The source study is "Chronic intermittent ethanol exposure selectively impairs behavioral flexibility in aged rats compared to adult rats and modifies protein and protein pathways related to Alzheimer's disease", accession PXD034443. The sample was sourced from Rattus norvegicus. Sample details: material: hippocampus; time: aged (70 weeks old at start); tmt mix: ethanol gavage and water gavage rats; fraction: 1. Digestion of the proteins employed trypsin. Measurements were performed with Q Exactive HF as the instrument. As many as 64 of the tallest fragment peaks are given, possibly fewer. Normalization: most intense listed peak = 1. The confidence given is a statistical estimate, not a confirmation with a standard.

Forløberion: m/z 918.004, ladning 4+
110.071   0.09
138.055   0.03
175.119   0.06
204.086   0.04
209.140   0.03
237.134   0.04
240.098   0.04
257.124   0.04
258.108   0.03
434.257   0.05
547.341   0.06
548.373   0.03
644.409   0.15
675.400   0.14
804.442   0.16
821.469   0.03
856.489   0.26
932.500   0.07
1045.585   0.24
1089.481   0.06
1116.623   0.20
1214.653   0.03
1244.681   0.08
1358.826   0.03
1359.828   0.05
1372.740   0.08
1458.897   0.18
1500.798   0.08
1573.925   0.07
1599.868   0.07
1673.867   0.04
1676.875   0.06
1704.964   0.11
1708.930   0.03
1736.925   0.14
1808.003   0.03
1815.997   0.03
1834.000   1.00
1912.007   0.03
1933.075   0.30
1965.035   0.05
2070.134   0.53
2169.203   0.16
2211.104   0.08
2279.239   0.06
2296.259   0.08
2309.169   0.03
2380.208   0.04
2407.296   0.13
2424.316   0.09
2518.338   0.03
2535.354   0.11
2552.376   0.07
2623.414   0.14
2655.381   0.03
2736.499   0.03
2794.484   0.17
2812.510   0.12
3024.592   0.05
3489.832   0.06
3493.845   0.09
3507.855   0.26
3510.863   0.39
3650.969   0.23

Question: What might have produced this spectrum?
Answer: [TMTpro]-ELQEQLAQQQVHVEMDVAK[TMTpro]PDLTAALR (99%)

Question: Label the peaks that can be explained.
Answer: y1 at 175.119, y6 at 644.409, y8 at 856.489, y10 at 1359.828, y11 at 1458.897, y12 at 1573.925, y13 at 1704.964, y14 at 1834.000, y15 at 1933.075, y16 at 2070.134, y17 at 2169.203, b1 at 434.257, b2 at 547.341, b3 at 675.400, b4 at 804.442, b5 at 932.500, b6 at 1045.585, b7 at 1116.623, b8 at 1244.681, b9 at 1372.740, b10 at 1500.798, b11 at 1599.868, b12 at 1736.925, b14 at 1965.035, b16 at 2211.104, y14-H2O at 1815.997, y18-H2O at 2279.239, y19-H2O at 2407.296, y20-H2O at 2535.354, a12 at 1708.930, internal-VH-CO at 209.140, internal-VH at 237.134, internal-QE-H2O at 240.098, internal-QQ at 257.124, internal-QE at 258.108, immonium H at 110.071

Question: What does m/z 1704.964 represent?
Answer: m/z 1704.964 is due to y13, that is, the last 13 residues (MDVAKPDLTAALR), charge 1+.

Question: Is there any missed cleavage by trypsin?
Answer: The peptide contains none.

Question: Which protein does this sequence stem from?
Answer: Glial fibrillary acidic protein (Gfap, P47819), residues 208 to 234.